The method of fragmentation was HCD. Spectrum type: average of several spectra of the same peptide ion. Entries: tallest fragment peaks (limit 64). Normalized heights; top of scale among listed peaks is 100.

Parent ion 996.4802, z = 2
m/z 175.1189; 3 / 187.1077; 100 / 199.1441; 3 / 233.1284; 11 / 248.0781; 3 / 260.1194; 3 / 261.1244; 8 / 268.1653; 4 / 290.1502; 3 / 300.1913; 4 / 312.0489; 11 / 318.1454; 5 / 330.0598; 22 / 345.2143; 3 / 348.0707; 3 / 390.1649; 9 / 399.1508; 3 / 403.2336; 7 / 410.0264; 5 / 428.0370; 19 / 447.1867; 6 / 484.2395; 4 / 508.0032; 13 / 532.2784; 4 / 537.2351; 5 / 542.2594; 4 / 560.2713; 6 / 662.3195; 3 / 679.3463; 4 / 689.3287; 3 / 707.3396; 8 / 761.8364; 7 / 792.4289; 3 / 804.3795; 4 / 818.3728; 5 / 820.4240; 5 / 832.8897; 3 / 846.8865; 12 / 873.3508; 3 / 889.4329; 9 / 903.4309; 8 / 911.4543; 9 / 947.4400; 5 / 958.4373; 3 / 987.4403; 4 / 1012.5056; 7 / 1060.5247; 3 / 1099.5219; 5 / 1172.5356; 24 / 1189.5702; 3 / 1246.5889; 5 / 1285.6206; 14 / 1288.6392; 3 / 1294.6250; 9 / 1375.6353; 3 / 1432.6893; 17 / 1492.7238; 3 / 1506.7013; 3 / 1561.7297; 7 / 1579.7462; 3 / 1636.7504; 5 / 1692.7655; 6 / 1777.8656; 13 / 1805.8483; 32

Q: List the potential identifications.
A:
* LGPYEFIC[+57.0215]TGRPDEGIPA (0.99)

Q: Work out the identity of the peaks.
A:
y2: 187.11
y3: 300.19
y9: 911.45
y10: 1012.51
y11: 1172.54
y12: 1285.62
y13: 1432.69
y14: 1561.73
b3: 268.17
b5: 560.27
b6: 707.34
b7: 820.42
b11: 1294.63
b13: 1506.70
b14++: 818.37
b15: 1692.77
b15++: 846.89
b16: 1805.85
b16++: 903.43
b5-H2O: 542.26
b6-H2O: 689.33
a5: 532.28
a6: 679.35
a7: 792.43
a16: 1777.87
int. PY-CO: 233.13
int. PY: 261.12
int. GPY: 318.15
int. PYE: 390.16
int. PDEG: 399.15
int. GPYE: 447.19
int. PYEF: 537.24

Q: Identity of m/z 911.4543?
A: The peak at m/z 911.4543 is y9: the last 9 residues (GRPDEGIPA), charge 1+.

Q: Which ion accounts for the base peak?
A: m/z 187.1077 is y2: the last 2 residues (PA), charge 1+.

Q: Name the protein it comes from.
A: Glutamate decarboxylase alpha (gadA, P69908), residues 360 to 377 (other genes whose proteins hold it: 1).